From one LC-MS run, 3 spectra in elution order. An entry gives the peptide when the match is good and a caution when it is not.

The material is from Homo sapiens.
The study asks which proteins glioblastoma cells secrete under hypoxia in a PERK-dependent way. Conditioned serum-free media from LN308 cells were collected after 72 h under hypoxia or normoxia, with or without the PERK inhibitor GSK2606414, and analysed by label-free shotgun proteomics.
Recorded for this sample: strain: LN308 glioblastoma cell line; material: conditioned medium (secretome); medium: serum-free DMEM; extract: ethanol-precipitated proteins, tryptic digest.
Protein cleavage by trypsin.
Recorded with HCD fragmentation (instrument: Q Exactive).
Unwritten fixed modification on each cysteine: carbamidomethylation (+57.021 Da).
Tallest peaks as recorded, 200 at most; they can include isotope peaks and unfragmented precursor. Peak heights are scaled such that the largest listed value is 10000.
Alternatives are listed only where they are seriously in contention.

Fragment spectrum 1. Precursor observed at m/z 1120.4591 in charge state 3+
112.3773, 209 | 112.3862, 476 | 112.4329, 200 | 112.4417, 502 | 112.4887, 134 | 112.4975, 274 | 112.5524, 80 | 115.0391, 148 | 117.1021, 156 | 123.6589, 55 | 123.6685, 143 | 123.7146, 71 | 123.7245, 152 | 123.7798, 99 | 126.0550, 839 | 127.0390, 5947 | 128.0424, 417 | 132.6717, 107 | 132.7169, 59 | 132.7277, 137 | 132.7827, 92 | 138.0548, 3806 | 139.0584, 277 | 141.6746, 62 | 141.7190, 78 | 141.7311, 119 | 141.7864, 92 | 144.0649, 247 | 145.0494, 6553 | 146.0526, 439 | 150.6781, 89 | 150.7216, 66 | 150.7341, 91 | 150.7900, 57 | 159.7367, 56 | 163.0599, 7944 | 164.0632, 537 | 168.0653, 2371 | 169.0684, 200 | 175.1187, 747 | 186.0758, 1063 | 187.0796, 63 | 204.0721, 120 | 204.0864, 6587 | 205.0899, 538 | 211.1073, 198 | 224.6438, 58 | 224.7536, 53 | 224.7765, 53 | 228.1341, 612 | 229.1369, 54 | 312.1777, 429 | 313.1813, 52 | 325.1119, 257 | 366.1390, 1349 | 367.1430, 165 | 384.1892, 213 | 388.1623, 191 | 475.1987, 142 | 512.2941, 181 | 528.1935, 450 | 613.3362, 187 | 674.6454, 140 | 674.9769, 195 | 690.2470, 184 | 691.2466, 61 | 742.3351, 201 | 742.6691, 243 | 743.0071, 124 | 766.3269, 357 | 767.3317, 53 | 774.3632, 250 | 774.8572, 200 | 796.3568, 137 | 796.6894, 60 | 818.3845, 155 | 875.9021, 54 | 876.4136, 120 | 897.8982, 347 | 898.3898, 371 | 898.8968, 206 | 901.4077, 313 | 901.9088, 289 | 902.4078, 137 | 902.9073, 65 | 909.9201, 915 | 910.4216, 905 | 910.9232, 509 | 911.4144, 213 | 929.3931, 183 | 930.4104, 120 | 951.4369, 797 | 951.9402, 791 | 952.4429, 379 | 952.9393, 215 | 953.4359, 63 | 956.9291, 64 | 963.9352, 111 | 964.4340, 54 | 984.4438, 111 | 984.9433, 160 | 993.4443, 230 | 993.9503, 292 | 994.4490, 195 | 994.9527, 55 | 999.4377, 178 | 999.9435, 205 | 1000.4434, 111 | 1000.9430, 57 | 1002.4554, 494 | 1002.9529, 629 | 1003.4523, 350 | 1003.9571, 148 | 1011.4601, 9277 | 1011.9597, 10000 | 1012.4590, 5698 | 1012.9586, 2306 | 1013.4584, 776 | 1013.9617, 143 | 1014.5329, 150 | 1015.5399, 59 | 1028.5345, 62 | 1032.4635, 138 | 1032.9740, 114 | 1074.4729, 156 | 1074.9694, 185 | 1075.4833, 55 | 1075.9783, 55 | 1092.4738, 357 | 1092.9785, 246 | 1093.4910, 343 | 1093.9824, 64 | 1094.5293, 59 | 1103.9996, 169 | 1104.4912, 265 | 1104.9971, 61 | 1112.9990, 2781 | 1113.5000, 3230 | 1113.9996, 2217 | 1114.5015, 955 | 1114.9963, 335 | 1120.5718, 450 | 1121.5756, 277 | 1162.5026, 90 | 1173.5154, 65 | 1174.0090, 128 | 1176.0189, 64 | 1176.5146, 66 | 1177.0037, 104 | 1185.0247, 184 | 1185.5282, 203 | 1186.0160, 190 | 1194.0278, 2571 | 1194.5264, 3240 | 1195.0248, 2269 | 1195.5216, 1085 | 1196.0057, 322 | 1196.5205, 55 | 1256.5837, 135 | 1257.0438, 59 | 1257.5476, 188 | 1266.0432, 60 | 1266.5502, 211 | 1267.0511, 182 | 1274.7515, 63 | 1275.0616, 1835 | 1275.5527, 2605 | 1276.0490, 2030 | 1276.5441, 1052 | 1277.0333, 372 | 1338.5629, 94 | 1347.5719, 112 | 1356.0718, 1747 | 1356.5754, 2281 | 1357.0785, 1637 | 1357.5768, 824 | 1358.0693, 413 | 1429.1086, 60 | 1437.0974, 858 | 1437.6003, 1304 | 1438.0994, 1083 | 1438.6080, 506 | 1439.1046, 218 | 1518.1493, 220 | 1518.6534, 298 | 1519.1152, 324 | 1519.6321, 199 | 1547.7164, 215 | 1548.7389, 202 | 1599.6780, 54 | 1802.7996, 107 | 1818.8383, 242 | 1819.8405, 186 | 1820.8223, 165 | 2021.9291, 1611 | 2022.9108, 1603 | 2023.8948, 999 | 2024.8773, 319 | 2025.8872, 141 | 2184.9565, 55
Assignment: VQCSPGHYYN[Glycan:HexNAc2Hex7]TSIHR
Conf.: very likely
Formula: C136H211N27O69S
Calculated monoisotopic mass: 3358.3553 Da
Explained intensity: 62%
Bond coverage: 9 of 14
Labelled peaks: y1+ at 175.1187 | y2+ at 312.1777 | y4+ at 512.2941 | y5+ at 613.3362 | y13++ at 796.3568 | b2+ at 228.1341 | b3+ at 388.1623 | b4+ at 475.1987 | b7+ at 766.3269 | b8+ at 929.3931 | b2-NH3+ at 211.1073 | HexNAc fragment oxonium at 138.0548 | HexNAc fragment oxonium at 144.0649 | HexNAc-2H2O oxonium at 168.0653 | HexNAc-H2O oxonium at 186.0758 | HexNAc oxonium at 204.0864 | HexHexNAc oxonium at 366.1390 | Hex2HexNAc oxonium at 528.1935 | Y1+++ at 674.6454 | Y2+++ at 742.3351 | Y0++ at 909.9201 | Y1++ at 1011.4601 | Y2++ at 1112.9990 | Y3++ at 1194.0278 | Y4++ at 1275.0616 | Y5++ at 1356.0718 | Y0+ at 1818.8383 | Y1+ at 2021.9291 | HexNAc fragment oxonium 13C at 139.0584 | HexNAc-2H2O oxonium 13C at 169.0684 | HexNAc-H2O oxonium 13C at 187.0796 | HexNAc oxonium 13C at 205.0899 | b2+ 13C at 229.1369 | y2+ 13C at 313.1813 | HexHexNAc oxonium 13C at 367.1430 | Y1+++ 13C at 674.9769 | Y2+++ 13C at 742.6691 | Y2+++ 13C2 at 743.0071 | b7+ 13C at 767.3317 | Y0++ 13C at 910.4216 | Y0++ 13C2 at 910.9232 | Y1++ 13C at 1011.9597 | Y1++ 13C2 at 1012.4590 | Y1++ 13C3 at 1012.9586 | Y2++ 13C at 1113.5000 | Y2++ 13C2 at 1113.9996 | Y2++ 13C3 at 1114.5015 | Y3++ 13C at 1194.5264 | Y3++ 13C2 at 1195.0248 | Y3++ 13C3 at 1195.5216 | Y4++ 13C at 1275.5527 | Y4++ 13C2 at 1276.0490 | Y4++ 13C3 at 1276.5441 | Y5++ 13C at 1356.5754 | Y5++ 13C2 at 1357.0785 | Y5++ 13C3 at 1357.5768 | Y0+ 13C at 1819.8405

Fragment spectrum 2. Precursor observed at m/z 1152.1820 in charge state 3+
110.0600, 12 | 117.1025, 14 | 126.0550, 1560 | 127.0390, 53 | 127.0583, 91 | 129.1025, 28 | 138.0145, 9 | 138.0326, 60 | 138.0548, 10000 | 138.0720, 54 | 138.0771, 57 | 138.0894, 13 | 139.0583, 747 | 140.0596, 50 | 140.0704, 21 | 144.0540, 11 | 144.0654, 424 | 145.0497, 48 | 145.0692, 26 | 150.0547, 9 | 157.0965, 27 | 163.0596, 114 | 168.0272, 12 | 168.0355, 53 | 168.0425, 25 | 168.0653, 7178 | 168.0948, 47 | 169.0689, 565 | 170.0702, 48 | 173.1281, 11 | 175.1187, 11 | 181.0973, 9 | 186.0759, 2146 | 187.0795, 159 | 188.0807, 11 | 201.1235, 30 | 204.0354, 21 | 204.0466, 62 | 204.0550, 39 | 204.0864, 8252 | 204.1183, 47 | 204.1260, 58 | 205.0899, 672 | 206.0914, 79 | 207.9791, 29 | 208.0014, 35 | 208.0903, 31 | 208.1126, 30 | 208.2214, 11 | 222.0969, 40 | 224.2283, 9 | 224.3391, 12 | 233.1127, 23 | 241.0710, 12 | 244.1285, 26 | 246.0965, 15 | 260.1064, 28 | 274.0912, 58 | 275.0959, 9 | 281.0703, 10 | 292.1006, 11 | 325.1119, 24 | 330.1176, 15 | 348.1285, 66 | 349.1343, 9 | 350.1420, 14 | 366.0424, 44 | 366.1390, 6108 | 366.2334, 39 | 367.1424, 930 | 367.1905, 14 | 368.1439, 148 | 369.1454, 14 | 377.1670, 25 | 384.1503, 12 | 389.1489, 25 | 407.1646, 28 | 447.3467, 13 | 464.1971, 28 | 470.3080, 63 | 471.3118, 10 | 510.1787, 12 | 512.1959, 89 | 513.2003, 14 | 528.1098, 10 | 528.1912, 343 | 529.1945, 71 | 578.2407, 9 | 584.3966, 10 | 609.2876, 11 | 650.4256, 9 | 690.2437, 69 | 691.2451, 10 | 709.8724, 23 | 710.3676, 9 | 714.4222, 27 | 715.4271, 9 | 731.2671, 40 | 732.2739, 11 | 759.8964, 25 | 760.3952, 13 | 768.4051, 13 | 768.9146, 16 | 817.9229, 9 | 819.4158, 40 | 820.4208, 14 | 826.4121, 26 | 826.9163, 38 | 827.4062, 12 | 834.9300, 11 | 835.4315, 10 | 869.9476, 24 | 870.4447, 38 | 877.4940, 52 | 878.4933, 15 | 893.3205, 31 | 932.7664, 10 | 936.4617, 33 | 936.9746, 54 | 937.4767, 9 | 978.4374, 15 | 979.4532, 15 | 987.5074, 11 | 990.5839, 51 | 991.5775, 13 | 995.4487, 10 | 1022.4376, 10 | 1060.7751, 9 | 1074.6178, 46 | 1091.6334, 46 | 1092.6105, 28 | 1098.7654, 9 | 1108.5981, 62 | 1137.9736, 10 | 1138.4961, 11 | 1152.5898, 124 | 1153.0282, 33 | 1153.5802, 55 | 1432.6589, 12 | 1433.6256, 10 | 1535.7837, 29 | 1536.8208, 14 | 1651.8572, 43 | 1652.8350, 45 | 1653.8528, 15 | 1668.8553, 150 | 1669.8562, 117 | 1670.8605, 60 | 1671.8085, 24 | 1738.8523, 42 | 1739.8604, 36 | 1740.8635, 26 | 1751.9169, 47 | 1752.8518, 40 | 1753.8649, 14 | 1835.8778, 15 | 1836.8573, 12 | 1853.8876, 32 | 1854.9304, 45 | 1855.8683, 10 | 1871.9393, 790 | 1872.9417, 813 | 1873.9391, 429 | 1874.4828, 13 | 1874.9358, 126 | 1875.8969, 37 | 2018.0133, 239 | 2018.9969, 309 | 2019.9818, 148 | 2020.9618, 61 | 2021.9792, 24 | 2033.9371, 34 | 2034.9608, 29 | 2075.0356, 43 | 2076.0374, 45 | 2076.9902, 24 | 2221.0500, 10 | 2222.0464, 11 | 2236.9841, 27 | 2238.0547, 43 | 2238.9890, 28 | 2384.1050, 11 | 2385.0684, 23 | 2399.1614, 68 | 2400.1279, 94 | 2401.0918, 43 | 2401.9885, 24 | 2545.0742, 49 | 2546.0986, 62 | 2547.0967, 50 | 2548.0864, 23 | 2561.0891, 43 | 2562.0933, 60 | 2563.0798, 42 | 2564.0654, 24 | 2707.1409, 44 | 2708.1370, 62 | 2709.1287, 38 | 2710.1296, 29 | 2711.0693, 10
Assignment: no reliable match

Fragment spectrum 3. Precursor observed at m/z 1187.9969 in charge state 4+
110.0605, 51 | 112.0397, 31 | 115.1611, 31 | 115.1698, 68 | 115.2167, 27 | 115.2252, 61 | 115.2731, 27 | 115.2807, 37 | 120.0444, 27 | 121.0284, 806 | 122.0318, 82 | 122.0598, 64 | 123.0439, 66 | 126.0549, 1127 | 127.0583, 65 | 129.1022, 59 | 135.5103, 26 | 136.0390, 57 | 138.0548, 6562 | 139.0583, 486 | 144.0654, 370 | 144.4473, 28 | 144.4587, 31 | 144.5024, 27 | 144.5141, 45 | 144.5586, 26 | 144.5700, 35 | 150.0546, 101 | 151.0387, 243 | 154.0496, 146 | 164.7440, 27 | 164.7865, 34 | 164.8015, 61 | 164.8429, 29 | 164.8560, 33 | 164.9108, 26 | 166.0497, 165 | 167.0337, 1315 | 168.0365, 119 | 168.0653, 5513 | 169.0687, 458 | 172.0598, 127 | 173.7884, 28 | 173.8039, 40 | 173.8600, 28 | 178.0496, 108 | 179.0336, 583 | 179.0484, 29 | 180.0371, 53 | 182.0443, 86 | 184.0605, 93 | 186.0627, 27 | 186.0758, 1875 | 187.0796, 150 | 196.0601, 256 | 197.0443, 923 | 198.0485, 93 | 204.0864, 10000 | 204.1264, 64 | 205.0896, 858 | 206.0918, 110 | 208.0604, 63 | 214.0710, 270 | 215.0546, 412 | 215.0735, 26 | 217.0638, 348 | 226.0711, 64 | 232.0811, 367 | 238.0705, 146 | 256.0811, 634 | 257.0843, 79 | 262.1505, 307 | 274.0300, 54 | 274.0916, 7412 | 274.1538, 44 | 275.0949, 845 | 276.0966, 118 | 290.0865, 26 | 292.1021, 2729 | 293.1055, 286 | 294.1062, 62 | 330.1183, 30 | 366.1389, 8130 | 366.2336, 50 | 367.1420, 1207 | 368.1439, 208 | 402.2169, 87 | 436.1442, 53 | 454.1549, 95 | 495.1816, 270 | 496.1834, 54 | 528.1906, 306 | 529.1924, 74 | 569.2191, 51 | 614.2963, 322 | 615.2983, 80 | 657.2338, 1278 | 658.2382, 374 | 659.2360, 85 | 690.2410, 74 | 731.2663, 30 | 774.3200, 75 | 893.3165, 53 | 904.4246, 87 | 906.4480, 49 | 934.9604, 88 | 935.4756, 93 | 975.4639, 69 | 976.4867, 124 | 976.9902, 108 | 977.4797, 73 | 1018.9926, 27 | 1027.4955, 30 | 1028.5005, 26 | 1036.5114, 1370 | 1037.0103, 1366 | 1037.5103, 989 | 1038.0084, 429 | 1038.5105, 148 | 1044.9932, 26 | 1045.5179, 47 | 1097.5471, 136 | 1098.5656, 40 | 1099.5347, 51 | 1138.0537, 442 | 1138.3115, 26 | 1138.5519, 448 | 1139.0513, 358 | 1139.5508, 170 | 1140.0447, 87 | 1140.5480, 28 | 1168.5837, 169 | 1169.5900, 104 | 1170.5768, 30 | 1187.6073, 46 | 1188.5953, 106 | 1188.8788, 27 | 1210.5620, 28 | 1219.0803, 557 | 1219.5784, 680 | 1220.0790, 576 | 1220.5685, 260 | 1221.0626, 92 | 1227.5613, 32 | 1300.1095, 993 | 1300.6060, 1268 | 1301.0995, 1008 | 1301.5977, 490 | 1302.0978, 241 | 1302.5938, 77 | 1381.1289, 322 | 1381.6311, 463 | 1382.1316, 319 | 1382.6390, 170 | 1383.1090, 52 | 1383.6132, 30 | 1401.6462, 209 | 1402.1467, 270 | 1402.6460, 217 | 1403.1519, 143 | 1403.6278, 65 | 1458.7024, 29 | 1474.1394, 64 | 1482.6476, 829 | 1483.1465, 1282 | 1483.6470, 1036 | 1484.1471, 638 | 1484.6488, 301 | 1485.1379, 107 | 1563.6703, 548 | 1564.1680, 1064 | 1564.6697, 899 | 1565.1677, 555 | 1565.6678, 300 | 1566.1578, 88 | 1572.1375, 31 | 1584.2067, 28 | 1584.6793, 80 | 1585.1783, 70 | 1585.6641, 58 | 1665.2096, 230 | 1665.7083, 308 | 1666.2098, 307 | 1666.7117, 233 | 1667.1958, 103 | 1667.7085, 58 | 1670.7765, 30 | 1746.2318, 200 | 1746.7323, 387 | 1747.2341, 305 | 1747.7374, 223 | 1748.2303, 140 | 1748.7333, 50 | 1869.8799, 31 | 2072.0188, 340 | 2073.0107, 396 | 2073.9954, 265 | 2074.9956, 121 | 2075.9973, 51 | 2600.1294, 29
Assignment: KLCPDCPLLAPLNDSR carrying about 2880 Da of N-glycan of unsettled composition
Conf.: very likely
Labelled peaks: y2+ at 262.1505 | b5+ at 614.2963 | b9+ at 1097.5471 | b10+ at 1168.5837 | HexNAc fragment oxonium at 138.0548 | HexNAc fragment oxonium at 144.0654 | HexNAc-2H2O oxonium at 168.0653 | HexNAc-H2O oxonium at 186.0758 | HexNAc oxonium at 204.0864 | HexHexNAc oxonium at 366.1389 | Hex2HexNAc oxonium at 528.1906 | Y1++ at 1036.5114 | Y2++ at 1138.0537 | Y3++ at 1219.0803 | Y4++ at 1300.1095 | Y5++ at 1381.1289 | Y1+ at 2072.0188 | HexNAc fragment oxonium 13C at 139.0583 | HexNAc-2H2O oxonium 13C at 169.0687 | HexNAc-H2O oxonium 13C at 187.0796 | HexNAc oxonium 13C at 205.0896 | HexNAc oxonium 13C2 at 206.0918 | HexHexNAc oxonium 13C at 367.1420 | HexHexNAc oxonium 13C2 at 368.1439 | Hex2HexNAc oxonium 13C at 529.1924 | b5+ 13C at 615.2983 | Y1++ 13C at 1037.0103 | Y1++ 13C2 at 1037.5103 | Y1++ 13C3 at 1038.0084 | Y2++ 13C at 1138.5519 | Y2++ 13C2 at 1139.0513 | Y2++ 13C3 at 1139.5508 | b10+ 13C at 1169.5900 | Y3++ 13C at 1219.5784 | Y3++ 13C2 at 1220.0790 | Y4++ 13C at 1300.6060 | Y4++ 13C2 at 1301.0995 | Y4++ 13C3 at 1301.5977 | Y5++ 13C at 1381.6311 | Y5++ 13C2 at 1382.1316 | Y5++ 13C3 at 1382.6390 | Y1+ 13C at 2073.0107